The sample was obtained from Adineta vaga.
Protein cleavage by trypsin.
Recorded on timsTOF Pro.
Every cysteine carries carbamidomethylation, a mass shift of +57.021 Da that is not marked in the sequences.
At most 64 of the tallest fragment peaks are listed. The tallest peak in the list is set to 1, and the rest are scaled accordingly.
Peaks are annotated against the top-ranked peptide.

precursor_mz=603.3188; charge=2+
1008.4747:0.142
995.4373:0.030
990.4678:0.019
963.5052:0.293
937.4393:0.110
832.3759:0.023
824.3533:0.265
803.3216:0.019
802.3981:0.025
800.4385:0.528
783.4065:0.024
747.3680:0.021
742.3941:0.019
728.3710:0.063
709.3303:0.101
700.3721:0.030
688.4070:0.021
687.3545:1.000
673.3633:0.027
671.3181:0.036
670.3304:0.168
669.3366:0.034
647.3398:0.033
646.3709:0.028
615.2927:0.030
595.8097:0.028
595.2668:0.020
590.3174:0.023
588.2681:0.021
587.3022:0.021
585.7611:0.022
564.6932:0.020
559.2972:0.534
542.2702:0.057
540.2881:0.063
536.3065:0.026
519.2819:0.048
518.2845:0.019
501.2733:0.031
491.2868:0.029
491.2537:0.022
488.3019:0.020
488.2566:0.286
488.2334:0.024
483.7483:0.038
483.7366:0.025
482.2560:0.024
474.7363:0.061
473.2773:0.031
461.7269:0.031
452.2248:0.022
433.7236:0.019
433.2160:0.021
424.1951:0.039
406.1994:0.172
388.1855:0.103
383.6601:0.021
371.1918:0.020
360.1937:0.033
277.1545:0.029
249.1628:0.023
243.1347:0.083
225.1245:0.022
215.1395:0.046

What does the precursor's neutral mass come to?
1204.623 Da, i.e. (m/z − 1.00728) × 2.

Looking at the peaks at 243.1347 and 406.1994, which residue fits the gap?
Gap of 163.0647 observed, consistent with residue mass 163.0633 for tyrosine (Y).

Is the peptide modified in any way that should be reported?
No, there is none to report.

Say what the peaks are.
488.26 = y5, 559.30 = y6, 687.35 = y7, 800.44 = y8, 963.51 = y9, 482.26 = y9^2+, 243.13 = b2, 406.20 = b3, 519.28 = b4, 647.34 = b5, 542.27 = y6-17, 670.33 = y7-17, 783.41 = y8-17, 225.12 = b2-18, 388.19 = b3-18, 501.27 = b4-18, 700.37 = b6-18, 215.14 = a2, 491.29 = a4, 249.16 = int(LY-28), 277.15 = int(LY)

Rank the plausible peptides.
1) ELYIQAGNAAR, 99%

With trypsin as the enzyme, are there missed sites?
No, none.